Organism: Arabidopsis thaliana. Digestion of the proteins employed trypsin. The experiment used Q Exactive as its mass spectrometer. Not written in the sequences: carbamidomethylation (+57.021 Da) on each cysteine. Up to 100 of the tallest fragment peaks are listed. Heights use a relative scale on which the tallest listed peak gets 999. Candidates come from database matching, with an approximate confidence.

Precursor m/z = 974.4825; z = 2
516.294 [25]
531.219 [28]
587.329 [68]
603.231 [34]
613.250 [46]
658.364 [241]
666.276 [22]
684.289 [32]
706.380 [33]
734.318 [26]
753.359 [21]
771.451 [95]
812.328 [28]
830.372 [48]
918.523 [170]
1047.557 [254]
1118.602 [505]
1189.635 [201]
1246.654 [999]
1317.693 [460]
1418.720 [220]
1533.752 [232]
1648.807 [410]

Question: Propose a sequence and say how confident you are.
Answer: EAVDDTAGAAEFIAANNIR
Confidence: secure

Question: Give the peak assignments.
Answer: {"y4+": 516.294, "y5+": 587.329, "b6-H2O+": 613.250, "y6+": 658.364, "b7-H2O+": 684.289, "y7+": 771.451, "b9-H2O+": 812.328, "y8+": 918.523, "y9+": 1047.557, "y10+": 1118.602, "y11+": 1189.635, "y12+": 1246.654, "y13+": 1317.693, "y14+": 1418.720, "y15+": 1533.752, "y16+": 1648.807}

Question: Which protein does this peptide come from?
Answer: Arogenate dehydratase 3, chloroplastic (ADT3, Q9ZUY3), residues 243 to 261 (not unique: other genes encoding it, 3).

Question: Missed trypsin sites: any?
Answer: It has none.

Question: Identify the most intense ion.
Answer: m/z 1246.654 is identified as y12+, representing the last 12 residues (GAAEFIAANNIR), charge 1+.

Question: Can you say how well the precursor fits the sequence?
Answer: The computed m/z is 974.4740; the error is therefore +8.8 ppm.